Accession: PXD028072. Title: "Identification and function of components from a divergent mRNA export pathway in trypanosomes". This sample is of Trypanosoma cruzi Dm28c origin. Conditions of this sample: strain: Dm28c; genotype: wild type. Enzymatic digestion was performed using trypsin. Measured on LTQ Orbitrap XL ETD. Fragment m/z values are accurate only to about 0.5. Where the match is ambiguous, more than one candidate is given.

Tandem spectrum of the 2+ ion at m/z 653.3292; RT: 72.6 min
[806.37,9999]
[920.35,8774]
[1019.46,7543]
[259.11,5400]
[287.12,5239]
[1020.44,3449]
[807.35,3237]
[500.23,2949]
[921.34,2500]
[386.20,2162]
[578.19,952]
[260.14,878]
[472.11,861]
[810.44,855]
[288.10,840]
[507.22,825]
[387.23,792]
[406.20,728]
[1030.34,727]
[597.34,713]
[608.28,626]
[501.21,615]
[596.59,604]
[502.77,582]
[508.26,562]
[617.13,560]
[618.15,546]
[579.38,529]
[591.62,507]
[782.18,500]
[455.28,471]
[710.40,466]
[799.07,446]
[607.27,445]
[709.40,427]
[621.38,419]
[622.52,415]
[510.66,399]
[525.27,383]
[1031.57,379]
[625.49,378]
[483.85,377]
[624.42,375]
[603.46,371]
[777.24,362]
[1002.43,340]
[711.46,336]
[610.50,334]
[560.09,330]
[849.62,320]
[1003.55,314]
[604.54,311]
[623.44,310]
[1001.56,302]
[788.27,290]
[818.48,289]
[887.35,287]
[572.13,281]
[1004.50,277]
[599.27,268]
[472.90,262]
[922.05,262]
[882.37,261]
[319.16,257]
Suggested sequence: [+26.0157]-LFVNPMATSDGK, 70%; else something unlisted, 30%
Peak labels:
mz,ion
259.11,a2
287.12,b2
319.16,y3
386.20,b3
387.23,b3 M+1
406.20,y4
500.23,b4
501.21,b4 M+1
507.22,y5
578.19,y6
597.34,b5
710.40,b6-H2O
788.27,y8-H2O
806.37,y8
807.35,y8 M+1
882.37,b8-H2O
920.35,y9
921.34,y9 M+1
1002.43,y10-NH3
1019.46,y10
1020.44,y10 M+1